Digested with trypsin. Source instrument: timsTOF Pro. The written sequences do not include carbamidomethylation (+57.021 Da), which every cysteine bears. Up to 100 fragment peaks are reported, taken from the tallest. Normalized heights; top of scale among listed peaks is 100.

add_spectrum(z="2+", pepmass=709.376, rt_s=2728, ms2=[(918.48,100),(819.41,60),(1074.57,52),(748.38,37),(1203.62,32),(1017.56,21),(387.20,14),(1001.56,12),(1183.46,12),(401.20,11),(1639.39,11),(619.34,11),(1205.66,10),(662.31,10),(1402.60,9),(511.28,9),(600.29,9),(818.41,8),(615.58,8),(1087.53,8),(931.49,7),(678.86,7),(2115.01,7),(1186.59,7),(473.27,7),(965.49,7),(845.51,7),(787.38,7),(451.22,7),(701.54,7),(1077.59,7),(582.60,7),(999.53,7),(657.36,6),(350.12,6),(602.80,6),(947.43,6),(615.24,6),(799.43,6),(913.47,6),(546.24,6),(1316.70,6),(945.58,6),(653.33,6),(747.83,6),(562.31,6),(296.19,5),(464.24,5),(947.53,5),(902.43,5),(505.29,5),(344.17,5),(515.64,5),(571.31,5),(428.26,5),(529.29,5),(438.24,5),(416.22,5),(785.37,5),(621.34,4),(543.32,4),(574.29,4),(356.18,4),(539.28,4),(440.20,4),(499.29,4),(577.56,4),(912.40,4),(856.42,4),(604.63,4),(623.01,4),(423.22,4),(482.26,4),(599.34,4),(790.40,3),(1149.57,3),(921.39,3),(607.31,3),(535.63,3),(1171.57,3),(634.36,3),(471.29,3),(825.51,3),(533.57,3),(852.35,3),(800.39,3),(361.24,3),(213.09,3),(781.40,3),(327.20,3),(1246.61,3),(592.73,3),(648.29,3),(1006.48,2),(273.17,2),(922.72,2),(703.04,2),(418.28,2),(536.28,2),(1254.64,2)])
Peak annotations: 361.24 = y3; 505.29 = y5; 562.31 = y6; 619.34 = y7; 748.38 = y8; 819.41 = y9; 918.48 = y10; 1017.56 = y11; 1074.57 = y12; 1203.62 = y13; 1316.70 = y14; 344.17 = b3; 401.20 = b4; 599.34 = b6; 799.43 = b8; 856.42 = b9; 913.47 = b10; 999.53 = y11-H2O; 1186.59 = y13-NH3; 482.26 = b5-H2O; 781.40 = b8-H2O
Likeliest peptide: TLEGVVAEGGSGLTK [99%]
PTMs: none | Stretches of unproven order: S11-G12, L13-K15